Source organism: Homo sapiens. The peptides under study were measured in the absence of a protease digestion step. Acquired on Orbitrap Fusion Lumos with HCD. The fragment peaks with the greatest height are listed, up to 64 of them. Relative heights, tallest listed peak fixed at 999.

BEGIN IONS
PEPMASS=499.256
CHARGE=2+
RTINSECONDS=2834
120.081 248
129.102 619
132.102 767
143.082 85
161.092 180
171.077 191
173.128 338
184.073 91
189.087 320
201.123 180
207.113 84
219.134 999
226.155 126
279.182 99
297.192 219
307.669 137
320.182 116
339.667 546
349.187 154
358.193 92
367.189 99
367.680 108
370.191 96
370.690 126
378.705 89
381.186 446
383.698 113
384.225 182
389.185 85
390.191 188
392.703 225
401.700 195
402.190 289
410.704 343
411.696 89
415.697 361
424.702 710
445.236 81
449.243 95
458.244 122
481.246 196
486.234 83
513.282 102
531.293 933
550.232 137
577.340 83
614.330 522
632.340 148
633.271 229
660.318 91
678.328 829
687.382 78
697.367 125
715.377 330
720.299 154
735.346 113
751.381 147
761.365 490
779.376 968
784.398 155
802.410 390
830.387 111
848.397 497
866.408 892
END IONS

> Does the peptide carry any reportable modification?
Yes: oxidation on M6.

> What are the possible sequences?
KPASFM[+15.9949]TSI
Chance of being right: 99%

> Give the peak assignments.
132.102 y1, 219.134 y2, 320.182 y3, 226.155 b2, 297.192 b3, 384.225 b4, 531.293 b5, 678.328 b6, 339.667 b6²⁺, 779.376 b7, 390.191 b7²⁺, 866.408 b8, 201.123 y2-H2O, 279.182 b3-H2O, 513.282 b5-H2O, 614.330 b6-CH4SO, 660.318 b6-H2O, 715.377 b7-CH4SO, 761.365 b7-H2O, 381.186 b7-H2O²⁺, 802.410 b8-CH4SO, 848.397 b8-H2O, 424.702 b8-H2O²⁺, 751.381 a7, 161.092 internal-TS-CO, 171.077 internal-TS-H2O, 189.087 internal-TS, 550.232 internal-PASFM[+15.9949], 120.081 imm. F